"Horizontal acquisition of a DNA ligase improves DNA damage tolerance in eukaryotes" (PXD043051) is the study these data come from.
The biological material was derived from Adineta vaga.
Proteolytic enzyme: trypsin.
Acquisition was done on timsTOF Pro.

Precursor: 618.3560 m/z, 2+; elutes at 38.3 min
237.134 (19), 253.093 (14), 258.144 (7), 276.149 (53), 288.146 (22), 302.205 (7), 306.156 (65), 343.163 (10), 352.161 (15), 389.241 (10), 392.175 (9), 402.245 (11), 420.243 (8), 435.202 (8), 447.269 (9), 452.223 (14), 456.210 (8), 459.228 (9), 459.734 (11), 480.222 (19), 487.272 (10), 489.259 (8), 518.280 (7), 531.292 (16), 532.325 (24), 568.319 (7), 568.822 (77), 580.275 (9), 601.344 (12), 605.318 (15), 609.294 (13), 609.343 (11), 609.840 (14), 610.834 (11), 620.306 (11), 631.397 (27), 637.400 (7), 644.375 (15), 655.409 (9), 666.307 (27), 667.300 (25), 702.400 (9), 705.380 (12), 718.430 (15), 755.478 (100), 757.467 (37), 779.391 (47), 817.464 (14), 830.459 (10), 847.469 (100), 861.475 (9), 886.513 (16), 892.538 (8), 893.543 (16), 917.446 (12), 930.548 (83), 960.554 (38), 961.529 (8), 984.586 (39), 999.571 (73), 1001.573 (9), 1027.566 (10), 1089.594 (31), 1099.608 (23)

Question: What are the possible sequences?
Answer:
#1 VHS[Dehydrated]LLVSELEK [90%]

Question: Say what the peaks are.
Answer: 237.134 is b2 | 258.144 is y2-H2O | 288.146 is b3-H2O | 306.156 is b3 | 389.241 is y3 | 518.280 is y4 | 532.325 is b5 | 568.822 is y10++ | 605.318 is y5 | 609.343 is prec-H2O++ | 609.840 is prec-NH3++ | 631.397 is b6 | 718.430 is b7 | 817.464 is y7 | 847.469 is b8 | 930.548 is y8 | 960.554 is b9 | 999.571 is y9 | 1089.594 is b10

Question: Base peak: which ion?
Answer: The peak at m/z 847.469 is b8: the first 8 residues (VHSLLVSE), charge 1+.

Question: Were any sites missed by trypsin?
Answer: There are none.

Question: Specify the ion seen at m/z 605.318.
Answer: The ion at m/z 605.318 is y5, corresponding to the last 5 residues (SELEK), charge 1+.

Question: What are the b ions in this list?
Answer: b2, b3, b5, b6, b7, b8, b9 and b10.